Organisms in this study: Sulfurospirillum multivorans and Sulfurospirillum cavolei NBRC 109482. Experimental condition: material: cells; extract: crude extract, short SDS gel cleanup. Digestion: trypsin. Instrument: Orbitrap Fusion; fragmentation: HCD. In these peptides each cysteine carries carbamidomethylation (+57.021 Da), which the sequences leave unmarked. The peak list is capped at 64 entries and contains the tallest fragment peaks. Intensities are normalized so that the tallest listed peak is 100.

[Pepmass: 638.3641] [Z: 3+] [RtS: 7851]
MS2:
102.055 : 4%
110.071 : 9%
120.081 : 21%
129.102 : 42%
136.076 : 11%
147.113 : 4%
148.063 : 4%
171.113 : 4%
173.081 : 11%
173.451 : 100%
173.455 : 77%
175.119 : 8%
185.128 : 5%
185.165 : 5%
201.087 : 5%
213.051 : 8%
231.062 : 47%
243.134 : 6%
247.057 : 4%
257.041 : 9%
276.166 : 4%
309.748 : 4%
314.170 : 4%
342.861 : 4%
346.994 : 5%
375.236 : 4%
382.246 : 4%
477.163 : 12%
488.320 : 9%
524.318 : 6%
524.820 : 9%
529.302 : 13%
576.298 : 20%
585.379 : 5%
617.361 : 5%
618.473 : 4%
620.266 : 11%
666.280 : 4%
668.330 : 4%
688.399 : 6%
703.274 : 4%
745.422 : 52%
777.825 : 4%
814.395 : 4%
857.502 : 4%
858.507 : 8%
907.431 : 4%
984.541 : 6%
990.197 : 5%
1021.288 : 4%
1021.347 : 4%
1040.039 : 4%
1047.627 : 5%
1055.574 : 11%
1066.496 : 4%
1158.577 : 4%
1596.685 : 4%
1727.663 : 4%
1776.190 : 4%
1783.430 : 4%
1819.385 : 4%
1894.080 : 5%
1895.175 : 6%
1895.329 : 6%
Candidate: IKLNLTGDEAIGAEIVTR 0.99
Backbone bonds with an ion: 9 of 17
Source protein: Chaperonin GroEL (groL, A0AA86AMM9)
Protein's organism: Sulfurospirillum multivorans
Precursor neutral mass: 1912.070 Da
Fragment ions: 745.422 y7; 1055.574 b10; 488.320 y4; 175.119 y1; 858.507 y8; 984.541 b9; 688.399 y6; 617.361 y5; 375.236 y3; 102.055 imm. E; 276.166 y2